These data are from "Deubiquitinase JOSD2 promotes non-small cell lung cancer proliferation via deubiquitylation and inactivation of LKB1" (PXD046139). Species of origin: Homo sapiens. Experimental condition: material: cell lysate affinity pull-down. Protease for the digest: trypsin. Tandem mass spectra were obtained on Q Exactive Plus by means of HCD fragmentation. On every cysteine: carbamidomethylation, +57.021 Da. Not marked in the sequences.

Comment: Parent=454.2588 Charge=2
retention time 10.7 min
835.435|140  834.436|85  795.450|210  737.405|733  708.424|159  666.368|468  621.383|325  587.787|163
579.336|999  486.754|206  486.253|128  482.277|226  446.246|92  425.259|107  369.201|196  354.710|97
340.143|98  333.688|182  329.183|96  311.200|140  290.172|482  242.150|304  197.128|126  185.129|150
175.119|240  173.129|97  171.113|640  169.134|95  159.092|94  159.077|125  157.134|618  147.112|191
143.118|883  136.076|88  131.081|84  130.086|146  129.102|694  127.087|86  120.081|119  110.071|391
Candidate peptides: {"GLASPLGHR": "confident, 99%"}
PTMs: none
Chemical formula: C39H66N14O11
Error: -0.6 ppm
Share of listed intensity explained: 63%
Taxon: Homo sapiens
Precursor neutral mass: 906.503 Da
Residues whose order the peaks leave open: G1-L2, P5-L6, G7-H8
Interpreted peaks: y5 at 579.336 | a2 at 143.118 | y7 at 737.405 | b2 at 171.113 | int(LA-CO) at 157.134 | y5²⁺ at 290.172 | y6 at 666.368 | H immonium at 110.071 | b3 at 242.150 | y1 at 175.119 | y3 at 369.201 | y6²⁺ at 333.688 | int(LA) at 185.129 | int(AS) at 159.077 | b4 at 329.183 | int(AS-CO) at 131.081